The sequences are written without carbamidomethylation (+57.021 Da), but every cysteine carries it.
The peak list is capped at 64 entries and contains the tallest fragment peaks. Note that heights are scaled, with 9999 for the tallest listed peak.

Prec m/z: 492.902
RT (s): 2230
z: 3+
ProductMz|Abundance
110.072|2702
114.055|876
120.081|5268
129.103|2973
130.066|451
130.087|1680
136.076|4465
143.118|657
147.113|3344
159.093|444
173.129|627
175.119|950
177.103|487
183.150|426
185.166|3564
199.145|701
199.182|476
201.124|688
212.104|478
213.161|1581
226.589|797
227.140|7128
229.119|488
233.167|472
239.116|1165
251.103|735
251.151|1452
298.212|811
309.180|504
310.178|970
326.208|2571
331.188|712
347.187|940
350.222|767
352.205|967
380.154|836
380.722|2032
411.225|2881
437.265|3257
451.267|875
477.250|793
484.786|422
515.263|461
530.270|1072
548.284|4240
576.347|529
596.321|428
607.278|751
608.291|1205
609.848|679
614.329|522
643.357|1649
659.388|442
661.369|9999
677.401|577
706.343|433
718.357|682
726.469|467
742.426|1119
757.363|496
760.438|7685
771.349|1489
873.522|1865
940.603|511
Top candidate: KDN[Deamidated]TFVYMCGLK, 0.80
Assigned peaks: [(114.06, "b2-NH3++"), (120.08, "imm(F)"), (129.10, "y1-H2O"), (130.09, "y1-NH3"), (136.08, "imm(Y)"), (147.11, "y1"), (477.25, "y4"), (607.28, "b5"), (608.29, "y5"), (706.34, "b6"), (771.35, "y6")]

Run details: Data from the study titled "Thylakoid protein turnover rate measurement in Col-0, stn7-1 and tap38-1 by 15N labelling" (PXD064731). In terms of species, the sample is from Arabidopsis thaliana. Experimental condition: strain: Col-0; genotype: wild type; treatment: 15N metabolic labelling. Protein digestion was performed with trypsin. Recorded with HCD fragmentation (instrument: Orbitrap Exploris 240).